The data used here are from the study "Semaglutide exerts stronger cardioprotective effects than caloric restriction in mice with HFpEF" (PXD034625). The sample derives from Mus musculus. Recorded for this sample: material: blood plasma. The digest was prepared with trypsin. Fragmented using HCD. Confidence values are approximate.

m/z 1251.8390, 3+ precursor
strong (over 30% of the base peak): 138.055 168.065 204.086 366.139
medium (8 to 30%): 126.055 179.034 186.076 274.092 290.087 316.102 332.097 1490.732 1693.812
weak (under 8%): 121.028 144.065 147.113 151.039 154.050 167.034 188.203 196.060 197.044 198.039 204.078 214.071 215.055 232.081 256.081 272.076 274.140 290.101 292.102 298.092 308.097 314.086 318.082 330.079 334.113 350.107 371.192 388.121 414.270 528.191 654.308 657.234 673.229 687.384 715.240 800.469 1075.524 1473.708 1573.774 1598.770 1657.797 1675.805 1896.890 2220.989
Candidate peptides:
1. NSTLC(+57.02)DLC(+57.02)IGPLK carrying about 2262 Da of N-glycan of unsettled composition, taking the precursor as the M+1 isotope peak	90%
Fragment ions: 138.06 HexNAc fragment oxonium, 144.07 HexNAc fragment oxonium, 147.11 y1, 168.07 HexNAc-2H2O oxonium, 186.08 HexNAc-H2O oxonium, 204.09 HexNAc oxonium, 274.09 NeuAc-H2O oxonium, 290.09 NeuGc-H2O oxonium, 292.10 NeuAc oxonium, 308.10 NeuGc oxonium, 366.14 HexHexNAc oxonium, 414.27 y4, 528.19 Hex2HexNAc oxonium, 657.23 HexHexNAcNeuAc oxonium, 687.38 y6, 800.47 y7, 1075.52 y9, 1490.73 Y0, 1693.81 Y1, 1896.89 Y2, 2220.99 Y4